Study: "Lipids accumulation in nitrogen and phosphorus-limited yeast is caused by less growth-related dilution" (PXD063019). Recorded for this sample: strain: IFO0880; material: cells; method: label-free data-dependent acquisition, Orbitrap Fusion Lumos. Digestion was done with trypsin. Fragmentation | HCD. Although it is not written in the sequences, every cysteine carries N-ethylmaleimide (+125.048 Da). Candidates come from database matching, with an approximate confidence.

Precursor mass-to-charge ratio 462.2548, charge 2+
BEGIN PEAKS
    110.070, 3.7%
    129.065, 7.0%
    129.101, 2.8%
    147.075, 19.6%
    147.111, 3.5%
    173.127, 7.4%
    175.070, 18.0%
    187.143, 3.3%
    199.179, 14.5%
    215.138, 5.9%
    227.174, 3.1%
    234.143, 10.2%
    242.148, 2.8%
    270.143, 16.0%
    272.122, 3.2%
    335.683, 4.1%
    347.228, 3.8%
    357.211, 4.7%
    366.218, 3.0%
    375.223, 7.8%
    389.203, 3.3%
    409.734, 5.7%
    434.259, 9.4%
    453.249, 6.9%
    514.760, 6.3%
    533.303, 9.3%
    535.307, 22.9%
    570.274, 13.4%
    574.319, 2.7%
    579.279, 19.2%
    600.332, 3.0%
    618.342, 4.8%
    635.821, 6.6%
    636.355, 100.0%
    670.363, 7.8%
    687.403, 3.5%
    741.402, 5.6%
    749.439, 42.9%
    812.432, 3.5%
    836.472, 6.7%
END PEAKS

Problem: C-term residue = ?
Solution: It is lysine (K).

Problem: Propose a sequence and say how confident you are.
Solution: SSITTSLSK (confident, 99%)

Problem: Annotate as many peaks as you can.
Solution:
129.101	y1-H2O
147.075	a2
147.111	y1
175.070	b2
187.143	int. IT-CO
215.138	int. IT
234.143	y2
270.143	b3-H2O
347.228	y3
366.218	y7-H2O^2+
375.223	y7^2+
389.203	b4
409.734	y8-H2O^2+
434.259	y4
453.249	prec-H2O^2+
535.307	y5
618.342	y6-H2O
636.355	y6
749.439	y7
836.472	y8
Apparently also in the isolation window: IIESEAAHGTVTR [z=3] - b2 227.174, y5 533.303, y6 670.363, y7 741.402, y8 812.432